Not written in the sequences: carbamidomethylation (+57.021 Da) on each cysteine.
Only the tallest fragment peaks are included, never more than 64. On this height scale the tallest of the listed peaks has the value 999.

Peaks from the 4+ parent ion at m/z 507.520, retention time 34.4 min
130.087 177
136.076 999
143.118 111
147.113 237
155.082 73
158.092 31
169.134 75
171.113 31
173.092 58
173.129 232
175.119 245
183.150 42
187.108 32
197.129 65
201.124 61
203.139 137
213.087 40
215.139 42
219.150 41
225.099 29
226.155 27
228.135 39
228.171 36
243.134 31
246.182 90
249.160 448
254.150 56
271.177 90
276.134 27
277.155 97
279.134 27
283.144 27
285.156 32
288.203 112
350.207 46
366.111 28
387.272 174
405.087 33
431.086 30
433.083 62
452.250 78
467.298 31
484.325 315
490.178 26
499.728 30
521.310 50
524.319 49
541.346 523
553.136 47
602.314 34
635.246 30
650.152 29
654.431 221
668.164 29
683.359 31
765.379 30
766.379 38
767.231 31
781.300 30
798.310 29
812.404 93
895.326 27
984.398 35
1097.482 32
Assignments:
| m/z | ion |
|---|---|
| 136.08 | imm(Y) |
| 143.12 | GI-CO internal |
| 155.08 | GP internal |
| 158.09 | y(1)-NH3 |
| 169.13 | PV-CO internal |
| 171.11 | GI internal |
| 175.12 | y(1) |
| 197.13 | PV internal |
| 215.14 | LE-CO internal |
| 225.10 | SH internal |
| 243.13 | LE internal |
| 249.16 | a(2) |
| 254.15 | GPV internal |
| 271.18 | y(5) 2+ |
| 277.16 | b(2) |
| 288.20 | y(2) |
| 387.27 | y(3) |
| 467.30 | y(4)-NH3 |
| 484.33 | y(4) |
| 524.32 | y(5)-NH3 |
| 541.35 | y(5) |
| 654.43 | y(6) |
Top candidate: YLENSHSKEDGILGPVIR (90%)
Modifications: none
Elemental formula: C89H143N25O29
Monoisotopic mass: 2026.0484 Da
Protein: Coagulation factor V (F5, F7DZ01)
Organism: Equus caballus
Order not fixed by the main ion series: Y1-L2, E3-I12

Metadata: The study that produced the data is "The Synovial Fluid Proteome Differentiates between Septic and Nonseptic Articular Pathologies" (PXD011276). The sample was prepared from Equus caballus. Recorded for this sample: material: synovial fluid; health: osteochondrosis; extract: ProteoMiner low-abundance protein enrichment, on-bead tryptic digest. Cleavage enzyme: trypsin. MS used: Q Exactive.